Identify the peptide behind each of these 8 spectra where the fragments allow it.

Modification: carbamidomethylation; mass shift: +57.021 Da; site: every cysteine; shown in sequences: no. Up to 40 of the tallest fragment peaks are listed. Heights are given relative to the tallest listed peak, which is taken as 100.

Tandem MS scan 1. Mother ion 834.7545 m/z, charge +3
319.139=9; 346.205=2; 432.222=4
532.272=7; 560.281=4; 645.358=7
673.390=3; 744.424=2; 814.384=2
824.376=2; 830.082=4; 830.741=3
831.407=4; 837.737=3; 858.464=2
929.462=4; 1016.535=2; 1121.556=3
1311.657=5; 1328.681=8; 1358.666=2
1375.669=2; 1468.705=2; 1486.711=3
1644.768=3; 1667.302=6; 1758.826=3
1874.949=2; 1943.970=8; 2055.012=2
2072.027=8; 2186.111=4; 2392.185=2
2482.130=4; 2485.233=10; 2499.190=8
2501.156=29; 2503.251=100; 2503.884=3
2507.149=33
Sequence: NGFIQSLK[Propionyl]DDPSQSANVLGEAQK
Certainty: moderate
Ion assignments: b3 319.139 | y13 1328.681 | y6 645.358 | y5 532.272 | y13-NH3 1311.657 | b17^2 929.462 | b4 432.222 | b5 560.281 | b15 1644.768 | b13 1486.711 | b16 1758.826 | b13-H2O 1468.705 | y3 346.205 | y8 858.464 | y10 1016.535 | y7 744.424 | b15-NH3^2 814.384 | b12 1358.666

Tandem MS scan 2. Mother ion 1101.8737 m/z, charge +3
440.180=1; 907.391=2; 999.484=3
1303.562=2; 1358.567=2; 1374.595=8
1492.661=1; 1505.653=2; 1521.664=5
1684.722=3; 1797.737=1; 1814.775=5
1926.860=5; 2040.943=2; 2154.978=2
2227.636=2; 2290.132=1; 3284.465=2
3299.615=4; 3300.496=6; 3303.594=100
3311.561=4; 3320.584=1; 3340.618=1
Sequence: ADNKFNKEQQNAFYEILHLPNLNEEQR with an M+1 precursor
Certainty: very low
Alternatives: ADN[Deamidated]KFNKEQQNAFYEILHLPNLNEEQR [very low]; ADNKFNKEQQN[Deamidated]AFYEILHLPNLNEEQR [very low]
Ion assignments, assuming the first: y8 999.484

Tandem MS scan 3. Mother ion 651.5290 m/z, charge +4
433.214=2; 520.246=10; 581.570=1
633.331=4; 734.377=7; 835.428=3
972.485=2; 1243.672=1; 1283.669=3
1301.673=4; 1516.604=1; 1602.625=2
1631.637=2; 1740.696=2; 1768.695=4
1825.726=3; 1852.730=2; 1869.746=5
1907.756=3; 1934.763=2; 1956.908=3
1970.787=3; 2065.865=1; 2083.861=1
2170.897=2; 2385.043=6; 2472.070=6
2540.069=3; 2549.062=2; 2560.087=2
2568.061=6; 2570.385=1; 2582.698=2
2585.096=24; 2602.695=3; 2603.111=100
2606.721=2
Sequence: MSGECAPNVSVSVSTSHTTISGGGSR + a calcium ion in place of two protons (+37.947 Da) (site open)
Certainty: low
Ion assignments: prec 2603.111 | y6 520.246 | y8 734.377 | y25 2472.070 | y24 2385.043 | b18 1869.746 | b17 1768.695 | y7 633.331 | y9 835.428 | b19 1970.787 | y5 433.214 | b18-NH3 1852.730 | b16 1631.637 | y10 972.485 | a17 1740.696 | b21 2170.897 | b20-H2O 2065.865 | b20 2083.861

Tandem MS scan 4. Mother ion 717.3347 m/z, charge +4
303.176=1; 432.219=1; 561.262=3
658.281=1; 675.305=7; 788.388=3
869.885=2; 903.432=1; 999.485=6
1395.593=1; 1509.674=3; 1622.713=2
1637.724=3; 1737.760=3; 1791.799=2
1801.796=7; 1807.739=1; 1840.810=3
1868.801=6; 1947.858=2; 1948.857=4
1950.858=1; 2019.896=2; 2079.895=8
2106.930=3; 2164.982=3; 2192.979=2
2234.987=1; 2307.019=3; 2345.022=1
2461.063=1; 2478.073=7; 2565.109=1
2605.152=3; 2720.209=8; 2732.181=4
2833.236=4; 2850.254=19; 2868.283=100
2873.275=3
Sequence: FNKDQQSAFYEILNMPNLNEEQR, carrying a potassium ion in place of a proton (+37.956 Da) at an undetermined site
Certainty: low
Ion assignments: y5 675.305 | y8 999.485 | y15 M+1 1948.857 | y6 788.388 | y4 561.262 | y13 1637.724 | y21 2605.152 | b13 1622.713 | y15 1947.858 | y5-NH3 658.281 | y19-NH3 2345.022 | y3 432.219 | y2 303.176

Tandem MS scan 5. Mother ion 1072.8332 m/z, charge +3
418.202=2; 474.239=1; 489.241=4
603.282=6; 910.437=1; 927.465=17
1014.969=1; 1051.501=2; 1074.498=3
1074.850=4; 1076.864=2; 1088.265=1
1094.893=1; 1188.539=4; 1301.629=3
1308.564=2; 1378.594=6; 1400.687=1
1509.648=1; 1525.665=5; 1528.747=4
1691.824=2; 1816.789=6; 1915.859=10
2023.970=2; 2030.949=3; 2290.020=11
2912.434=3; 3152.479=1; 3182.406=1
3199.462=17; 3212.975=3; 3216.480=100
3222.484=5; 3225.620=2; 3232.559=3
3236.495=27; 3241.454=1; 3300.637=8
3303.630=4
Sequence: [Acetyl]-M[Oxidation]LGSSVKSVQPEVELSSGGGDEGADEPRGAGR
Certainty: very low
Ion assignments: prec 3216.480 | y20 1915.859 | y19 1816.789 | b12 1301.629 | prec-CH4SO^3 1051.501 | y9-H2O 910.437 | b13 1400.687 | b9^2 474.239

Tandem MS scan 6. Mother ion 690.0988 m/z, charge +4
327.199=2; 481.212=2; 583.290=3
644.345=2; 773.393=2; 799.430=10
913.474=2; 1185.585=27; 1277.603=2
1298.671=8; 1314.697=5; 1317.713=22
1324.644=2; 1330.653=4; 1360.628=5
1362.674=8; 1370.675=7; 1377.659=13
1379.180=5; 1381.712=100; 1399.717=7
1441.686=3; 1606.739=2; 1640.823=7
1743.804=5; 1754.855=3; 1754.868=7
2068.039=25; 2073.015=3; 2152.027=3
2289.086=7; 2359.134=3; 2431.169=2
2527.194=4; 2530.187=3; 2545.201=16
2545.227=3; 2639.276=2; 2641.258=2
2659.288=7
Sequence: VINAAHSFYNGT[Dehydrated]TTLPISDEDRTPR
Certainty: very low
Alternatives: VINAAHSFYNGTT[Dehydrated]TLPISDEDRTPR [very low]
Ion assignments, assuming the first: y12-H2O 1381.712 | y10 1185.585 | y23 2545.201 | y11 1298.671 | y15 1640.823 | y16 1754.868 | y20 2289.086 | y12 1399.717 | prec^2 1379.180 | y23-H2O 2527.194 | y19 2152.027 | b14-H2O 1441.686 | y22 2431.169 | b3 327.199 | y6 773.393 | y24-NH3 2641.258 | y5 644.345

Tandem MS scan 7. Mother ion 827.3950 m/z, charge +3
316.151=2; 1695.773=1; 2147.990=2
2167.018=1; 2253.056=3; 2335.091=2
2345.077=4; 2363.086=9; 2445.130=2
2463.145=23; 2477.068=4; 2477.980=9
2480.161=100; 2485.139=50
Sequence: no peptide assigned

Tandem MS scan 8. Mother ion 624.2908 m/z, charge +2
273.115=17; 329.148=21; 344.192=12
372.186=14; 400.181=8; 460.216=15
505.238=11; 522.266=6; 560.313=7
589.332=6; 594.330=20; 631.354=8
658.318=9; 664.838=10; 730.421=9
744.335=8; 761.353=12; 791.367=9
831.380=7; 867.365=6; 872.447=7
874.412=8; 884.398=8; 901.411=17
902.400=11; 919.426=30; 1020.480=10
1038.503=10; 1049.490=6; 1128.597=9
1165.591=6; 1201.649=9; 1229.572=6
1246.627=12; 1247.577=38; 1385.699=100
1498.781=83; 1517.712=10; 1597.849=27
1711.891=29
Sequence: FNKDQQSAFY
Certainty: moderate
Ion assignments: b8 919.426 | y2 329.148 | b8-H2O 901.411 | b8^2 460.216 | int KDQ 372.186 | b6 761.353 | b8-NH3 902.400 | b4 505.238 | y3 400.181 | b6-NH3 744.335

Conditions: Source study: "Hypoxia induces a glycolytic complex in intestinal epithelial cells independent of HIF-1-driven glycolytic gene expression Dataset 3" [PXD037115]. The sample was taken from Homo sapiens. Enzymatic digestion was performed using trypsin. Instrument | Q Exactive. Where isotope peaks gave a fragment's charge, it was converted to its singly charged m/z.